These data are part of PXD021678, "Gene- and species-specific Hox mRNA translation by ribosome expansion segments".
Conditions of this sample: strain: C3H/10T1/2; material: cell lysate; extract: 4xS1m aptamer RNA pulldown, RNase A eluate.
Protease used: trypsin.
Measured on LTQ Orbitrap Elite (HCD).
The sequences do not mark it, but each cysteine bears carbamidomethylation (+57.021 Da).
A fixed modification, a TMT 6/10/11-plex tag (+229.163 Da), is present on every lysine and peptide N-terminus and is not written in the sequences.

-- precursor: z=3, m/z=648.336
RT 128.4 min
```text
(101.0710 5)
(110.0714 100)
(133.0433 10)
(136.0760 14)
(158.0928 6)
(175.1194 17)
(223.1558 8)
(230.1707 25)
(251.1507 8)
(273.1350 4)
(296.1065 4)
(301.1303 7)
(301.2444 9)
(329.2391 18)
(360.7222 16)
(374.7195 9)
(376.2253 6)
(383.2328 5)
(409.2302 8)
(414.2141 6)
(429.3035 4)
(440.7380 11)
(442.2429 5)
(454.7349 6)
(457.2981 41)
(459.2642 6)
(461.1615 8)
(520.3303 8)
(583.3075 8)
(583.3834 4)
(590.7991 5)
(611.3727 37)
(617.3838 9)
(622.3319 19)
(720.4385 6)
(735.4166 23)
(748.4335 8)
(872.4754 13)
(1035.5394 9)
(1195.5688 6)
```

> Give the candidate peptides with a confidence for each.
VQPGHCYHLYNGLR
Confidence: very high

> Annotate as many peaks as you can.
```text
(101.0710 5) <Imm-Q>
(110.0714 100) <Imm-H>
(133.0433 10) <Imm-C(cam)>
(136.0760 14) <Imm-Y>
(158.0928 6) <y1-NH3>
(175.1194 17) <y1>
(223.1558 8) <HL-CO internal>
(230.1707 25) <whole tag>
(251.1507 8) <HL internal>
(273.1350 4) <YH-CO internal>
(296.1065 4) <n/a>
(301.1303 7) <YH internal>
(301.2444 9) <a1>
(329.2391 18) <b1>
(360.7222 16) <n/a>
(374.7195 9) <b5++>
(376.2253 6) <n/a>
(383.2328 5) <n/a>
(409.2302 8) <n/a>
(414.2141 6) <YHL internal>
(429.3035 4) <a2>
(440.7380 11) <n/a>
(442.2429 5) <y4-NH3>
(454.7349 6) <b6++>
(457.2981 41) <b2>
(459.2642 6) <y4>
(461.1615 8) <HCY internal>
(520.3303 8) <n/a>
(583.3075 8) <n/a>
(583.3834 4) <n/a>
(590.7991 5) <n/a>
(611.3727 37) <b4>
(617.3838 9) <n/a>
(622.3319 19) <y5>
(720.4385 6) <a5>
(735.4166 23) <y6>
(748.4335 8) <b5>
(872.4754 13) <y7>
(1035.5394 9) <y8>
(1195.5688 6) <y9>
```